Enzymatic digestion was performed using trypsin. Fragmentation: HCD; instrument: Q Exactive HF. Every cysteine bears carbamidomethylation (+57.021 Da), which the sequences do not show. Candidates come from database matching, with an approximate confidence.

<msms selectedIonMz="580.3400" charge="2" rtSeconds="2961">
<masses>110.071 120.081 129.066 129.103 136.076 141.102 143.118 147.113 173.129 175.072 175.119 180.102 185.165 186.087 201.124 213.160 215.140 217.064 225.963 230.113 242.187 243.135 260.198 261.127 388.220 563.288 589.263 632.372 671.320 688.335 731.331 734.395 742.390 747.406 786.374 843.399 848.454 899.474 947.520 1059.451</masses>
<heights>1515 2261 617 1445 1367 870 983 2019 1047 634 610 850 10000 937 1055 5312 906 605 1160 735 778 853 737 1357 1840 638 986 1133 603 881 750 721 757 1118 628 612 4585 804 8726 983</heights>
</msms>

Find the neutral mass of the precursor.
1158.665 Da, found by subtracting 1.00728 from the m/z and multiplying the difference by 2.

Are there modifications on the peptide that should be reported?
Modifications to report: none.

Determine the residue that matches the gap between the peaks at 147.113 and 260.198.
The distance between the peaks is 113.085, which fits the residue mass of leucine or isoleucine (L/I), 113.084.

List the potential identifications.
{"VIVTDSWVLK": "near certain"}

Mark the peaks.
| m/z | ion |
|---|---|
| 147.113 | y1 |
| 260.198 | y2 |
| 632.372 | y5 |
| 747.406 | y6 |
| 848.454 | y7 |
| 947.520 | y8 |
| 213.160 | b2 |
| 129.103 | y1-H2O |
| 242.187 | y2-H2O |
| 185.165 | a2 |
| 173.129 | int. VT-CO |
| 201.124 | int. VT |

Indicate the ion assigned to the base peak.
That's a2 at m/z 185.165, in other words the first 2 residues (VI), charge 1+, minus CO.

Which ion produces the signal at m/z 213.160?
The peak at m/z 213.160 is the ion b2, which here means the first 2 residues (VI), charge 1+.